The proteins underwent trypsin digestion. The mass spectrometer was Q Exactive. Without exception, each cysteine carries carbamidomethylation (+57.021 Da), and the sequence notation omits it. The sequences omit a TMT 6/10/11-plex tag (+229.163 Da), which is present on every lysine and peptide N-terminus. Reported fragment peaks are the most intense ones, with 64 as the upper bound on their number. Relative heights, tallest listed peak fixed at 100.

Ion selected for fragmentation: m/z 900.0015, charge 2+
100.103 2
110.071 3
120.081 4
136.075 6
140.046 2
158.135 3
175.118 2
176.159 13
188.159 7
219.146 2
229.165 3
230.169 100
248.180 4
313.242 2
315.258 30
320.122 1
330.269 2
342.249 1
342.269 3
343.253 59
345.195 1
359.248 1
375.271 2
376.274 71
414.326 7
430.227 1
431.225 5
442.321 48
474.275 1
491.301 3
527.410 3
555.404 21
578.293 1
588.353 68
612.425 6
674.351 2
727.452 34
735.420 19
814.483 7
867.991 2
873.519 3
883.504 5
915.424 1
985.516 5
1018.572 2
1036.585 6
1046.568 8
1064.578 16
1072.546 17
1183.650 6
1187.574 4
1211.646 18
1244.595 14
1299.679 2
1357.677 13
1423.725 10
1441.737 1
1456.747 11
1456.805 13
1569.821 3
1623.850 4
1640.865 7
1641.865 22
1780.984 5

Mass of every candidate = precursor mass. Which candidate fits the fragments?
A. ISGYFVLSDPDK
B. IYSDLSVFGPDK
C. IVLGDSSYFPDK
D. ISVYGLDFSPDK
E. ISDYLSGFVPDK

Choice C, IVLGDSSYFPDK. Matched b and y fragment ions: 7 for A, 7 for B, 19 for C, 7 for D and 7 for E.

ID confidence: high, 99%
Peak identities: y_1 (376.274) | y_2 (491.301) | y_3 (588.353) | y_4 (735.420) | y_6 (985.516) | y_7 (1072.546) | y_8 (1187.574) | y_9 (1244.595) | y_10 (1357.677) | y_11 (1456.747) | b_1 (343.253) | b_2 (442.321) | b_3 (555.404) | b_4 (612.425) | b_5 (727.452) | b_6 (814.483) | b_8 (1064.578) | b_9 (1211.646) | b_11 (1423.725) | y_1-NH3 (359.248) | y_2-NH3 (474.275) | b_7-H2O (883.504) | b_8-H2O (1046.568) | a_1 (315.258) | a_2 (414.326) | a_3 (527.410) | a_8 (1036.585) | a_9 (1183.650) | imm. F (120.081) | imm. Y (136.075) | tag ion (230.169)